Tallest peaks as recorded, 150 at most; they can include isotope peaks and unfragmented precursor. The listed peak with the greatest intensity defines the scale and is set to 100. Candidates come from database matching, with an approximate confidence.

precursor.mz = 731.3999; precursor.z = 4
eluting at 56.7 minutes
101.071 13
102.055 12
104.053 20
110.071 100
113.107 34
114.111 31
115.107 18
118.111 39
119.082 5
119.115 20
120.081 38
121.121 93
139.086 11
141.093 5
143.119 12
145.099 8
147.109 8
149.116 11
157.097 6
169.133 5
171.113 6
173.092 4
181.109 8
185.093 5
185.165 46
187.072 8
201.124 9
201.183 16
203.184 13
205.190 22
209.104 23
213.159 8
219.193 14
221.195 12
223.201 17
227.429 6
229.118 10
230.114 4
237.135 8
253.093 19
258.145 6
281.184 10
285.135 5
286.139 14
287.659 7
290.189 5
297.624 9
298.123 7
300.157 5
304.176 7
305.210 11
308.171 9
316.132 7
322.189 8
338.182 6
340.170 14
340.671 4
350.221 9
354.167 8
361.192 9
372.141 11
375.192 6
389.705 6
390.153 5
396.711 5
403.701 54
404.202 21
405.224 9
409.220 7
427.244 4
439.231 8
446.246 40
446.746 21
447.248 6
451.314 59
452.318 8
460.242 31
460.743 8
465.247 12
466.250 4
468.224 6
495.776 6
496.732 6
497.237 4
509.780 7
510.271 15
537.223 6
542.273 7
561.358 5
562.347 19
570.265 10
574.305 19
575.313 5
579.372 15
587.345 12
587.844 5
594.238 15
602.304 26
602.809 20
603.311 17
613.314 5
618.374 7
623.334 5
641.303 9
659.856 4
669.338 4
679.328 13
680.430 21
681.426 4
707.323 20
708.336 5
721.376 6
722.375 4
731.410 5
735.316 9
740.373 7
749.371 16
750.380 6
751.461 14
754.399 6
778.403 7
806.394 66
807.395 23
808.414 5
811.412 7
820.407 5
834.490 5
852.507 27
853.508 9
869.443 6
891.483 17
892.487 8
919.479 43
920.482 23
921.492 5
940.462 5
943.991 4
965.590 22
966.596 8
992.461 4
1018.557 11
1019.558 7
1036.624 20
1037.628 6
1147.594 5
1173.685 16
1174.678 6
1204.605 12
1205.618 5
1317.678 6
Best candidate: VIHDHFGIVEGLMTTVHAITATQK(+304.21) (prob. 99%)
Mods: an iTRAQ 8-plex tag on K24 | Monoisotopic mass: 2921.5740 Da | Precursor mass error: -1.2 ppm | Cleavages seen: 19 of 23 | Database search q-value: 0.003
Ion assignments:
110.07,immonium H
121.12,reporter
806.39,b7
451.31,y1
403.70,b7^2
185.17,a2
919.48,b8
118.11,reporter
113.11,reporter
114.11,reporter
460.24,b8^2
852.51,y5
602.30,b5
920.48,b8 13C
209.10,int HA
807.40,b7 13C
965.59,y6
404.20,b7^2 13C
680.43,y3
1036.62,y7
104.05,immonium M
119.12,reporter
253.09,int HD
562.35,y2-NH3
574.31,b10^2
115.11,reporter
603.31,b5 13C
891.48,a8
749.37,b6
1173.69,y8
579.37,y2
286.14,int VEG
751.46,y4
101.07,immonium Q
587.35,y8^2
143.12,int GI-CO
465.25,b4
1204.61,b11
102.06,immonium E
305.21,cleaved tag
1018.56,b9
229.12,int VE
308.17,int VHA
350.22,b3
853.51,y5 13C
201.12,int TV
181.11,int HA-CO
322.19,int HAI
460.74,b8^2 13C
452.32,y1 13C
892.49,a8 13C
213.16,b2
187.07,int EG
145.10,int TA-CO
237.14,int VH
966.60,y6 13C
439.23,int TTVH
509.78,b9^2
1019.56,b9 13C
409.22,int TVHA
778.40,a7
721.38,a6
1317.68,b12
338.18,int TVH
1174.68,y8 13C
171.11,int GI
750.38,b6 13C
537.22,int HDHF
1037.63,y7 13C
375.19,b6^2
1205.62,b11 13C
285.14,int HF
390.15,int HDH
834.49,y5-H2O
587.84,y8^2 13C
1147.59,b10
300.16,int EGL
921.49,b8 13C2
290.19,y2^2
722.38,a6 13C
173.09,int TA
230.11,int TQ
466.25,b4 13C
943.99,b17^2

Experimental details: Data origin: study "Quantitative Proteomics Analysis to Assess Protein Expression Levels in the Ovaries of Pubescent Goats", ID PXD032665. Derived from Capra hircus. Recorded for this sample: strain: Anhui white goat; material: ovary; itraq mix: prepubertal and pubertal ovaries. Cleavage enzyme: trypsin. The mass spectrometer used for acquisition was Q Exactive HF.